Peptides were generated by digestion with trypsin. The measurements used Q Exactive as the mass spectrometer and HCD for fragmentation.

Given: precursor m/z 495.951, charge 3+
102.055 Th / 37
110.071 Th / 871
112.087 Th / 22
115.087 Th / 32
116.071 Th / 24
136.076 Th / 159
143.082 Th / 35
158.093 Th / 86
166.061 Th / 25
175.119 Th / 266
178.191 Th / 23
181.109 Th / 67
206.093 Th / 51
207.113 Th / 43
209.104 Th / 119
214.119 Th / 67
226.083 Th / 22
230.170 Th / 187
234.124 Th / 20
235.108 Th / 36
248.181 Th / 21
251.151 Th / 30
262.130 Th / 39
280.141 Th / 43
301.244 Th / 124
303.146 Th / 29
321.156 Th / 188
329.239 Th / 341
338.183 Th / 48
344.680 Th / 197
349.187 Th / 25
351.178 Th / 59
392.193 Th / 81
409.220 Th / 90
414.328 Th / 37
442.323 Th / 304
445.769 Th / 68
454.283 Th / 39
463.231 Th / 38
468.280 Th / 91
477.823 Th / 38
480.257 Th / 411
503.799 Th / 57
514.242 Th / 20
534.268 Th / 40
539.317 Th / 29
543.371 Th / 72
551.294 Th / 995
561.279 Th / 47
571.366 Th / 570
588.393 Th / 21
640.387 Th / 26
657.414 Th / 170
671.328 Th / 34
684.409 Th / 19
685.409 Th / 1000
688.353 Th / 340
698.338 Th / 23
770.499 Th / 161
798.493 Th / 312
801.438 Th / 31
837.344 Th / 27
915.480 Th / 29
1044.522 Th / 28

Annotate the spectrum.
[(685.409, "b(4)"), (551.294, "y(5)"), (110.071, "Imm-H"), (571.366, "b(3)"), (480.257, "y(4)"), (329.239, "b(1)"), (688.353, "y(6)"), (798.493, "b(5)"), (442.323, "b(2)"), (175.119, "y(1)"), (344.680, "y(6)(2+)"), (321.156, "y(2)-17"), (230.170, "whole tag"), (657.414, "a(4)"), (770.499, "a(5)"), (136.076, "Imm-Y"), (301.244, "a(1)"), (209.104, "int. HA"), (468.280, "b(6)(2+)"), (409.220, "y(3)"), (158.093, "y(1)-17"), (392.193, "y(3)-17"), (543.371, "a(3)"), (214.119, "int. AAA"), (181.109, "int. HA-28"), (351.178, "int. HAAA"), (503.799, "b(7)(2+)"), (338.183, "y(2)"), (207.113, "int. AY-28"), (280.141, "int. HAA"), (534.268, "y(5)-17"), (463.231, "y(4)-17"), (414.328, "a(2)"), (102.055, "Imm-E"), (235.108, "int. AY"), (143.082, "int. AA"), (671.328, "y(6)-17"), (115.087, "int. AA-28"), (801.438, "y(7)"), (251.151, "int. LH"), (539.317, "b(8)(2+)"), (915.480, "y(8)"), (1044.522, "y(9)"), (112.087, "Imm-R-17")]

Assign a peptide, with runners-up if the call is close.
[TMT6plex]-VIENLHAAAYR - 99%

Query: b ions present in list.
b1, b2, b3, b4, b5, b6, b7 and b8.

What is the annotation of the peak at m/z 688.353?
m/z 688.353, ion y(6), the last 6 residues (HAAAYR), charge 1+.